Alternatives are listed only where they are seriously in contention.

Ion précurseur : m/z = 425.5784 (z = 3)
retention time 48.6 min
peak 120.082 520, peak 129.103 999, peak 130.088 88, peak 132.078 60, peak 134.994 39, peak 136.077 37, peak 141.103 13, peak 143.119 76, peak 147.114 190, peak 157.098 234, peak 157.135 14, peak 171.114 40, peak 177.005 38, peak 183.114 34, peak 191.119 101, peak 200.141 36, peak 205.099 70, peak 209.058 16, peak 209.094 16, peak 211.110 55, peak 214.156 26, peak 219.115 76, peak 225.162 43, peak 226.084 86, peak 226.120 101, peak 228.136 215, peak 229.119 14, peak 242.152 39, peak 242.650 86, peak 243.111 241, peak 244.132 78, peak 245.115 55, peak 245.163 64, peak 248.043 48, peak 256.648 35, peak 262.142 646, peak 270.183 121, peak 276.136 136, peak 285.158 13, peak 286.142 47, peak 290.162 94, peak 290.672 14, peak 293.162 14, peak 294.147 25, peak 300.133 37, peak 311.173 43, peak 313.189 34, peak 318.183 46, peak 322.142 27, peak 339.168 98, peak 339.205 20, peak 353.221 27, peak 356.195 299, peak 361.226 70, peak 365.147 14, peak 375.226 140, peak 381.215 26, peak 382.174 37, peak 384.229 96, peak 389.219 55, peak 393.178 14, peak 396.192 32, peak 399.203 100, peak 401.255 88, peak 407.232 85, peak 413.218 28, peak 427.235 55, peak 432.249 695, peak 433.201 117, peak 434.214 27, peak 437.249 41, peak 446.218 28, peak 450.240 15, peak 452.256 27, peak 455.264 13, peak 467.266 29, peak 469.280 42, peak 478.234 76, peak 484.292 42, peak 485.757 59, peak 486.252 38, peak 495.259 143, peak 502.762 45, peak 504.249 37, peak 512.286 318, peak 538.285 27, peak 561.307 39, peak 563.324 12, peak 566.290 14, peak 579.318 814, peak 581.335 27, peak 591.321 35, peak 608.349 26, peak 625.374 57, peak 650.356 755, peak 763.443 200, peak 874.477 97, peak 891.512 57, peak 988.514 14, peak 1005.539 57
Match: GVINQLAFGIDK
Reliability: high, 99%
Competing matches: -
PTMs: none; Molecular formula: C58H95N15O17; Backbone bonds with an ion: 10 of 11; Protein: Cytoplasmic dynein 2 light intermediate chain 1 (DYNC2LI1, Q8TCX1); Location: 232-243; Order taken from the database: G1-V2
Explained peaks: 120.082 is imm. F, 129.103 is a2, 130.088 is y1-17, 143.119 is int(GI-28), 147.114 is y1, 157.098 is b2, 171.114 is int(GI), 191.119 is int(AF-28), 200.141 is int(IN-28), 205.099 is int(FG), 214.156 is int(QL-28), 219.115 is int(AF), 228.136 is int(IN), 229.119 is int(ID), 242.152 is int(QL), 243.111 is int(NQ), 244.132 is y2-18, 245.115 is y2-17, 262.142 is y2, 270.183 is b3, 276.136 is int(AFG), 286.142 is int(GID), 290.162 is y5^2, 313.189 is int(QLA), 318.183 is int(FGI), 356.195 is int(INQ), 375.226 is y3, 384.229 is b4, 389.219 is int(LAFG), 427.235 is int(NQLA), 432.249 is y4, 437.249 is y8-18^2, 455.264 is int(VINQ), 469.280 is int(INQL), 484.292 is a5, 495.259 is b5-17, 512.286 is b5, 561.307 is y5-18, 579.318 is y5, 608.349 is b6-17, 625.374 is b6, 650.356 is y6, 763.443 is y7, 874.477 is y8-17, 988.514 is y9-17, 1005.539 is y9

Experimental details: In terms of species, the sample is from Homo sapiens. Proteins were proteolysed with trypsin. The technique used to fragment the peptides was HCD.